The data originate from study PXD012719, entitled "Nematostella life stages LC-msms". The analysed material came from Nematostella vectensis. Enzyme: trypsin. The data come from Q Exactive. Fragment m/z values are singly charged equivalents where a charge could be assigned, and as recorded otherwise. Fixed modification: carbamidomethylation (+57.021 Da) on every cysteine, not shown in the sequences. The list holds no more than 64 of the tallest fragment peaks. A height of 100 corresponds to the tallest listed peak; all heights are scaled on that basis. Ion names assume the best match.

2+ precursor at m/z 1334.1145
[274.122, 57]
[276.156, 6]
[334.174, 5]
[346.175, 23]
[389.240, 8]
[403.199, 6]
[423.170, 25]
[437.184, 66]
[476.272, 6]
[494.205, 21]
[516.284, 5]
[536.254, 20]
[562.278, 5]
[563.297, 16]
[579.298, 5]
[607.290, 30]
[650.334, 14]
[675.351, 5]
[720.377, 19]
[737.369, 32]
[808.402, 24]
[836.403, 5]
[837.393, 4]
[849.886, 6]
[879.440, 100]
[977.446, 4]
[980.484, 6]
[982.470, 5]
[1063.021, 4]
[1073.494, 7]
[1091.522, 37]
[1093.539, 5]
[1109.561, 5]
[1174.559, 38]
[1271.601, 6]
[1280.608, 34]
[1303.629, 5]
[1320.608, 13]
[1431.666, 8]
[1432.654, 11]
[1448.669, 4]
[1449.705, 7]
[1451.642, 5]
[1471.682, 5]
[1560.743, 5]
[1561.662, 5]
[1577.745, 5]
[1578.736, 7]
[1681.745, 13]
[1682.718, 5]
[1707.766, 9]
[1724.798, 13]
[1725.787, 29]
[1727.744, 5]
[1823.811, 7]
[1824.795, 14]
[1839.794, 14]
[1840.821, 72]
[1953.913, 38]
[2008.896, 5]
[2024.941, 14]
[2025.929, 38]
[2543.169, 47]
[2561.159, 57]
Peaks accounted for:
* 476.272 = y4
* 563.297 = y5 +S
* 650.334 = y6 +S
* 737.369 = y7 +S
* 274.122 = b2 +LC
* 437.184 = b3 +Y
* 536.254 = b4 +V
* 607.290 = b5 +A
* 720.377 = b6 +L
* 982.470 = b8 +DF
* 579.298 = a5
* 334.174 = internal YVA
* 423.170 = internal CYV
* 494.205 = internal CYVA
First choice: LCYVALDFEQEMTTAASSSSLEKS
Reliability: 0.85
Mods: only the fixed ones
Elemental formula: C113H179N27O43S2
Calculated monoisotopic mass: 2666.2091 Da
Mass error: +2.0 ppm
Share of listed intensity explained: 28%
Bond coverage: 10 of 23
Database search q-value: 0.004
Protein: Uncharacterized protein (NEMVEDRAFT_v1g188243, A7SCN8)
Observed mass: 2666.214 Da
Specificity: one end was not made by the enzyme